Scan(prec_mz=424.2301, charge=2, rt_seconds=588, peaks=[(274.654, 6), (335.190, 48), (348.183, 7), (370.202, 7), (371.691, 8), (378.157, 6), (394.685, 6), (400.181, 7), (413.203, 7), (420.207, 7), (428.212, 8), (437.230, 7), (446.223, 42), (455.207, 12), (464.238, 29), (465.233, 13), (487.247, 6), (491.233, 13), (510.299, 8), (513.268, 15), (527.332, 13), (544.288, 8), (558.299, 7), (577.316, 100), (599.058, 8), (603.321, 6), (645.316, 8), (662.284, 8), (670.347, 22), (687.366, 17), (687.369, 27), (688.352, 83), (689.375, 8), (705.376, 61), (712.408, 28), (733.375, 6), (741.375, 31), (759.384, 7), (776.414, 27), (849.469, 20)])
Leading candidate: AAQLETSK (high)
Modifications: none
Chemical formula: C35H62N10O14
Calculated monoisotopic mass: 846.4447 Da
Matched intensity: 57%
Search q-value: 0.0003
Source protein: Phosphoribosylamine--glycine ligase (purD, Q9ABD2)
Protein positions: 99-106
Taxon: Caulobacter vibrioides
Precursor neutral mass: 846.446 Da
Stretches of unproven order: T6-K8
Fragment ions:
  335.190 y3
  446.223 y4-18
  464.238 y4
  513.268 b5
  577.316 y5
  687.366 y6-18
  688.352 y6-17
  705.376 y6
  759.384 y7-17
  776.414 y7

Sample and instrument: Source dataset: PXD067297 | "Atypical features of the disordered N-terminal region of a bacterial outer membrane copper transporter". Source organism: Caulobacter vibrioides NA1000. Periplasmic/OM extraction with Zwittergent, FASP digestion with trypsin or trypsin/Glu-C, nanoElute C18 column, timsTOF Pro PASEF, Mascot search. The proteins underwent trypsin digestion. Mass spectrometer used: timsTOF Pro.